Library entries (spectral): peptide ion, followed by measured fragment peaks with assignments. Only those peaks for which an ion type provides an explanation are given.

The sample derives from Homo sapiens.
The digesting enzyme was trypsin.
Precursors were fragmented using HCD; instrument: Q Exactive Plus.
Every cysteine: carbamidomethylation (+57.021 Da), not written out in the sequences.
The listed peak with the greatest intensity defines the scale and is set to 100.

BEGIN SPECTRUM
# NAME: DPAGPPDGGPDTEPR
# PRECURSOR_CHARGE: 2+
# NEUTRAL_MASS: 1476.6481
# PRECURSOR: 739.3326
m/z,Int.,Annotation
569.26,100,y11++
1040.46,69,y10
272.17,65,y2
828.38,52,y8
213.09,36,b2
502.26,35,y4
175.12,34,y1
341.14,33,b4
1137.52,32,y11
1194.53,32,y12
185.09,31,a2
266.11,27,b3-H2O
284.12,22,b3
520.74,19,y10++
943.41,19,y9
1265.58,14,y13
730.32,13,precursor-H2O++
270.11,13,int(PDG)
212.10,12,int(GGP)
714.34,12,y6
255.14,11,y2-NH3
438.20,11,b5
226.12,10,int(PAG)
367.16,10,int(GPPD)
END SPECTRUM
Confidence: secure